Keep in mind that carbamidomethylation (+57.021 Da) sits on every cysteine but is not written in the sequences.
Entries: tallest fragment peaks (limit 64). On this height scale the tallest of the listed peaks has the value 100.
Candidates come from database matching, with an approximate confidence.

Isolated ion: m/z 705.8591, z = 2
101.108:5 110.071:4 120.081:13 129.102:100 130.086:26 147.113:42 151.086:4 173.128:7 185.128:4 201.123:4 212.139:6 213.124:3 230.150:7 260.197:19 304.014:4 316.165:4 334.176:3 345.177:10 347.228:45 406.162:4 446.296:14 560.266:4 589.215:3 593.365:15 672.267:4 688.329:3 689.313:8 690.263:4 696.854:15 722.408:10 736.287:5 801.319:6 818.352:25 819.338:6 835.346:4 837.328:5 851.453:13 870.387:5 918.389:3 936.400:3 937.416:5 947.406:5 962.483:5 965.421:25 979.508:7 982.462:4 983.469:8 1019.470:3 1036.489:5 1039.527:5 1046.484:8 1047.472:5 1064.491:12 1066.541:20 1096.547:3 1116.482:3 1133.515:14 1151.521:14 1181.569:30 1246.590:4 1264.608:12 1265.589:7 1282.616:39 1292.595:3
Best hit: KTDSQEEFVSLK - 0.99
Chemical formula: C61H99N15O23; Monoisotopic mass: 1409.7038 Da; Share of listed intensity explained: 86%; Backbone bonds with an ion: 11 of 11; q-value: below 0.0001; Order not shown by the fragments: none
Interpreted peaks: 129.102 is y1-H2O; 347.228 is y3; 147.113 is y1; 1282.616 is y11; 1181.569 is y10; 130.086 is y1-NH3; 965.421 is b8; 818.352 is b7; 1066.541 is y9; 260.197 is y2; 696.854 is precursor-H2O++; 593.365 is y5; 1151.521 is b10; 446.296 is y4; 1133.515 is b10-H2O; 851.453 is y7; 120.081 is immonium F; 1264.608 is b11; 1064.491 is b9; 722.408 is y6; 345.177 is b3; 689.313 is b6; 1046.484 is b9-H2O; 979.508 is y8; 173.128 is int(SL-CO); 230.150 is b2; 1265.589 is y11-NH3; 801.319 is b7-NH3; 212.139 is b2-H2O; 101.108 is a1; 962.483 is y8-NH3; 947.406 is b8-H2O; 1036.489 is a9; 1047.472 is b9-NH3; 1246.590 is b11-H2O; 560.266 is b5; 201.123 is int(SL); 406.162 is int(EEF); 316.165 is int(FVS-H2O); 213.124 is b2-NH3; 334.176 is int(FVS)

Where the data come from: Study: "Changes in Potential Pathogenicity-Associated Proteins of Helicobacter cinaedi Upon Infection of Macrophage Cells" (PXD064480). The biological material was derived from Helicobacter cinaedi CCUG 18818 = ATCC BAA-847. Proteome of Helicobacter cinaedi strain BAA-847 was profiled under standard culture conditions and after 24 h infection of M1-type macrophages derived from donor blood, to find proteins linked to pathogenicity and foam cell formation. Recorded for this sample: strain: ATCC BAA-847. Cleavage enzyme: trypsin. Instrument: Q Exactive HF.